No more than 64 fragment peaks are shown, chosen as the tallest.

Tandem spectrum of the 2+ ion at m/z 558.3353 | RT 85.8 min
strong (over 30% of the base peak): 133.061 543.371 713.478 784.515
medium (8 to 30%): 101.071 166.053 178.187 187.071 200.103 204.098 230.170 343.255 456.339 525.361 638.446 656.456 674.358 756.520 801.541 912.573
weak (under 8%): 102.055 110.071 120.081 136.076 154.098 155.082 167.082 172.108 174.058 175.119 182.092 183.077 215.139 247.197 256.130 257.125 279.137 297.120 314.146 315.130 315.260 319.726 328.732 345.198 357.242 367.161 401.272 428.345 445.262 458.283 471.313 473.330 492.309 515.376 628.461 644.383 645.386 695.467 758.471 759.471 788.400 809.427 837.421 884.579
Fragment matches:
- 133.061: y1 +N
- 204.098: y2 +A
- 343.255: b1 +(tmt)-L
- 456.339: b2 +L
- 543.371: b3 +S
- 656.456: b4 +L
- 713.478: b5 +G
- 784.515: b6 +A
- 912.573: b7 +Q
- 187.071: y2-NH3
- 314.146: y3-H2O
- 315.130: y3-NH3
- 525.361: b3-H2O
- 638.446: b4-H2O
- 695.467: b5-H2O
- 315.260: a1
- 428.345: a2
- 515.376: a3
- 628.461: a4
- 756.520: a6
- 884.579: a7
- 172.108: int. AQ-CO
- 200.103: int. AQ
- 257.125: int. GAQ
- 101.071: imm Q
- 230.170: intact tag
Peptide call: (tmt)-LLSLGAQAN
Certainty: confident
Could also be: none found
Explained intensity: 73% | Bond coverage: 8 of 8 | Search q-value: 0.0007 | Neutral mass: 1114.656 Da | Peptide ends: one end was not made by the enzyme

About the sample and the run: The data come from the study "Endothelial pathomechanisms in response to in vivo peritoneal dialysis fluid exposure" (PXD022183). The material is from Homo sapiens. Proteolysis: trypsin. Setup: Q Exactive, HCD.